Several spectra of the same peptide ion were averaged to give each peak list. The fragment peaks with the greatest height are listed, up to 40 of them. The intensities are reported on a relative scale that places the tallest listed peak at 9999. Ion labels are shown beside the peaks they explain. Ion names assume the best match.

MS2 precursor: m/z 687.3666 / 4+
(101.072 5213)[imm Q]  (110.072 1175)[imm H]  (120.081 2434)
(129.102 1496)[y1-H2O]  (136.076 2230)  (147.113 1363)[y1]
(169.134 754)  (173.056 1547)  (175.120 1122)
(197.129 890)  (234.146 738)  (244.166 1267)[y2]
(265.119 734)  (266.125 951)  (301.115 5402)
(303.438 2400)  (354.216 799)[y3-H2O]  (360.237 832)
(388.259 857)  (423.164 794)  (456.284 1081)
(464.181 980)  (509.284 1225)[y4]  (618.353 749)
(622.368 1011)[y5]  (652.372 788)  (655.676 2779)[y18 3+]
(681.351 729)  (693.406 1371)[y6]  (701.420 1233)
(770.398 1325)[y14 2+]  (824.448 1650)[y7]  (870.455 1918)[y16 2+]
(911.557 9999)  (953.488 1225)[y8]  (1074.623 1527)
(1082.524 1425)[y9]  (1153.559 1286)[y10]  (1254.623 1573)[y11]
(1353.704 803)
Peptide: DTPIQKVPQSISVVTAEEMALHQPK - secure, 99%
Chemical formula: C120H200N32O39S | Calculated monoisotopic mass: 2745.4371 Da | Species: Escherichia coli

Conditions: Biological source: Escherichia coli. Fragmented by HCD.